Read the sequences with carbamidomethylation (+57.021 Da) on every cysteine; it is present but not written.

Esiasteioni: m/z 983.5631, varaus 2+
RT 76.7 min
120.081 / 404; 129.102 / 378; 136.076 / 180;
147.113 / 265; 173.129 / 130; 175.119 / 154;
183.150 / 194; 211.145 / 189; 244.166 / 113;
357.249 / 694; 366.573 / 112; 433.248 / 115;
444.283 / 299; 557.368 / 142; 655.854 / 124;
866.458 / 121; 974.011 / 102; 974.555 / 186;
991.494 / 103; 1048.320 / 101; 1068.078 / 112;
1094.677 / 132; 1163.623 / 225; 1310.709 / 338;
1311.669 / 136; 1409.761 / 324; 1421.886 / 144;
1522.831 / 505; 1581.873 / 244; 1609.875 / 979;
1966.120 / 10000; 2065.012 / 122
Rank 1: [Gln->pyro-Glu]-QPPYQLRPSLFVLSPIK
Confidence: 90%
Close rivals: none close
Modifications: cyclisation to pyroglutamate on the N-terminus | Theoretical neutral mass: 1965.1088 Da | Backbone bonds with an ion: 7 of 16 | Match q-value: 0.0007 | Precursor neutral mass: 1965.112 Da | Order not fixed by the main ion series: Q1-R7, P8-L10, P15-I16
Peaks accounted for:
1966.12 precursor
1609.88 b(14)
357.25 y(3)
1522.83 b(13)
120.08 imm(F)
129.10 y(1)-H2O
1310.71 b(11)
1409.76 b(12)
444.28 y(4)
147.11 y(1)
1581.87 a(14)
1163.62 b(10)
974.56 precursor-H2O^2
136.08 imm(Y)
557.37 y(5)
655.85 b(11)^2
866.46 b(7)

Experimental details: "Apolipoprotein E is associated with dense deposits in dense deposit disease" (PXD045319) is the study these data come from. The specimen is from Homo sapiens. Conditions of this sample: material: laser-microdissected glomeruli (FFPE kidney biopsy). Cleaved with trypsin.